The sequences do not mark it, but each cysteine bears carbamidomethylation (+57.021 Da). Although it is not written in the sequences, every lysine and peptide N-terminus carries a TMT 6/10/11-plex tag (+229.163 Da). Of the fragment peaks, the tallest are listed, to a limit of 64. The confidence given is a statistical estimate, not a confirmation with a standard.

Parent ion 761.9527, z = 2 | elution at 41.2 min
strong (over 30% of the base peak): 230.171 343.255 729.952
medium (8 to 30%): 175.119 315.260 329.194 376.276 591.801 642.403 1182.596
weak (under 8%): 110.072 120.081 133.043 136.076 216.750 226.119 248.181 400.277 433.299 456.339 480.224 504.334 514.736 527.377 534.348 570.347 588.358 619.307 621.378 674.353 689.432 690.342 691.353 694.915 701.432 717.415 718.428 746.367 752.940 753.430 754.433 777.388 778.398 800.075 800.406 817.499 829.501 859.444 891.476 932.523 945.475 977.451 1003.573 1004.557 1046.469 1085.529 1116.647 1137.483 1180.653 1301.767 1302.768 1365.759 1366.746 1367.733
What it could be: {"LLADM[Oxidation]LSTGK": "almost certain"}
Backbone bonds with an ion: 8 of 9 | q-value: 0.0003 | Neutral mass: 1521.891 Da | Order not shown by the fragments: M5-L6
Matched peaks: y1 = 376.28 | y2 = 433.30 | y3 = 534.35 | y4 = 621.38 | y9 = 1180.65 | b1 = 343.26 | b2 = 456.34 | b3 = 527.38 | b4 = 642.40 | y6-CH4SO = 817.50 | y7-CH4SO = 932.52 | y9-CH4SO = 1116.65 | a1 = 315.26 | p-CH4SO²⁺ = 729.95 | p-H2O²⁺ = 752.94 | intact tag = 230.17

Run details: Source species: Rattus norvegicus. Recorded for this sample: material: adenohypophysis; multiplexed conditions: negative control and GnRH (gonadorelin) treated. Proteins were cut into peptides with trypsin. Tandem mass spectra were obtained on Q Exactive HF by means of HCD fragmentation.